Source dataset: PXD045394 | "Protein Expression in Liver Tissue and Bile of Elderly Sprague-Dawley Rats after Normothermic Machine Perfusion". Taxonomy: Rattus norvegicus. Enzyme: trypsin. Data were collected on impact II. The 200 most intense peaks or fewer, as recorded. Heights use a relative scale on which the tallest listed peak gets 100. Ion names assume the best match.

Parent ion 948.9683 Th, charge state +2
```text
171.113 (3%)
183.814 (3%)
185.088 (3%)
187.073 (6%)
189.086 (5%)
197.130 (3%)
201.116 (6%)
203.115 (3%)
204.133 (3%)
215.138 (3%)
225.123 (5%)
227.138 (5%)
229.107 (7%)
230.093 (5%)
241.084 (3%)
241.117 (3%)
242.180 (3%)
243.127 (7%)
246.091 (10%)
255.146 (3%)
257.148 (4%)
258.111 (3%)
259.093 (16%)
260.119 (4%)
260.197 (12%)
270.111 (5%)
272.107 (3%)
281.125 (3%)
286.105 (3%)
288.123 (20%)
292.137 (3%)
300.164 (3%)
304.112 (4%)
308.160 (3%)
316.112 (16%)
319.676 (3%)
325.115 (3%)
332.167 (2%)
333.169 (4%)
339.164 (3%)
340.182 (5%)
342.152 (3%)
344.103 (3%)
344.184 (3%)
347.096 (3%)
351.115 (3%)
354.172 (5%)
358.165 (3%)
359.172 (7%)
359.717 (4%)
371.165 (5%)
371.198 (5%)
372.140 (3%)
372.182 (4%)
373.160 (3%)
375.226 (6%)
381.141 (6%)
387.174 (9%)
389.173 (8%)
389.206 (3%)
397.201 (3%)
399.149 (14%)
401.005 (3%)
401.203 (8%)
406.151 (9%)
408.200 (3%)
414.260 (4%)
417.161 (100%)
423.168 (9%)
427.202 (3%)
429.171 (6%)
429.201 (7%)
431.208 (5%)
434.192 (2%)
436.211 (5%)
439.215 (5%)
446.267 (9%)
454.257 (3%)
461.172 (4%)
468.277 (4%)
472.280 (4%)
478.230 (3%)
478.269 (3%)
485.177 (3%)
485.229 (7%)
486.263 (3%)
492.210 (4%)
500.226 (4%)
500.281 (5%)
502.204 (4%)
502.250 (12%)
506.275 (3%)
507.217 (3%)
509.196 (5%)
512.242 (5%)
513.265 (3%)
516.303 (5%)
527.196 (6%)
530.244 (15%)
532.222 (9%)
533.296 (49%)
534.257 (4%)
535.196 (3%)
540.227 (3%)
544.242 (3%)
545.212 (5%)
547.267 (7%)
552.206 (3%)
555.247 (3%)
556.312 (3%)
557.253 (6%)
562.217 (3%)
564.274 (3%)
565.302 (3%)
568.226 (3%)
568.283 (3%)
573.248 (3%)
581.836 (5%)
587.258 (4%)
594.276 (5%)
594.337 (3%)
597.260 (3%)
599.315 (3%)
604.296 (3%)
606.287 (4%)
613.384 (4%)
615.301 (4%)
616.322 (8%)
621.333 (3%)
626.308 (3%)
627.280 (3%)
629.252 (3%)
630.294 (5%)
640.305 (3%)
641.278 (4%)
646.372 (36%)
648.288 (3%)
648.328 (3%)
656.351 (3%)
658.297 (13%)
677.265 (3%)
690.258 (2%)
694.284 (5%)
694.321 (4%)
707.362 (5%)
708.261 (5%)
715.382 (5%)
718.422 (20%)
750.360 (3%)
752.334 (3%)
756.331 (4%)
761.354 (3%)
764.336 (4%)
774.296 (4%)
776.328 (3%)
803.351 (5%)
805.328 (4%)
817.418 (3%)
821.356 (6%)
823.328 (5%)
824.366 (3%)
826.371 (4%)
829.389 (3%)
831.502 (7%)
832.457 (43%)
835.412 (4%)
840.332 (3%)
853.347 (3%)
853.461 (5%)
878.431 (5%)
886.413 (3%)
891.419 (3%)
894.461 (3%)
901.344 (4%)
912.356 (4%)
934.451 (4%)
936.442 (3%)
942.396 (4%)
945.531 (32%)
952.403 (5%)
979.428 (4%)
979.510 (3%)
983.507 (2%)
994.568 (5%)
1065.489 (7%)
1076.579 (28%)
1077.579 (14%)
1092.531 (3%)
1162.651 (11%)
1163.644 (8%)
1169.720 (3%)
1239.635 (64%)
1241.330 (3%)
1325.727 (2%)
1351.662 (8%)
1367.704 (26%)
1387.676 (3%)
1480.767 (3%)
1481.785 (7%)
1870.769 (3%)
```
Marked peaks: 260.197: y2 +LK, 375.226: y3 +D, 446.267: y4 +A, 533.296: y5 +S, 646.372: y6 +L, 832.457: y7 +W, 945.531: y8 +L, 1076.579: y9 +M, 1239.635: y10 +Y, 1367.704: y11 +Q, 1480.767: y12 +I, 288.123: b3 +TGE, 417.161: b4 +E, 530.244: b5 +I, 658.297: b6 +Q, 821.356: b7 +Y, 952.403: b8 +M, 1065.489: b9 +L, 270.111: b3-H2O, 399.149: b4-H2O, 512.242: b5-H2O, 640.305: b6-H2O, 641.278: b6-NH3, 803.351: b7-H2O, 260.119: a3, 502.250: a5, 187.073: internal GE, 259.093: internal EE, 316.112: internal GEE, 423.168: internal QYM, 431.208: internal MLW, 534.257: internal EIQY, 594.276: internal YMLW, 1077.579: y9 isotope
Top candidate: TGEEIQYMLWLSADLK, secure
Elemental formula: C86H133N19O27S
Monoisotopic mass: 1895.9339 Da
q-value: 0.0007
Source protein: Ornithine transcarbamylase, mitochondrial (Otc, P00481)
Residues: 49-64
Organism: Rattus norvegicus
Order taken from the database: T1-E3, L15-K16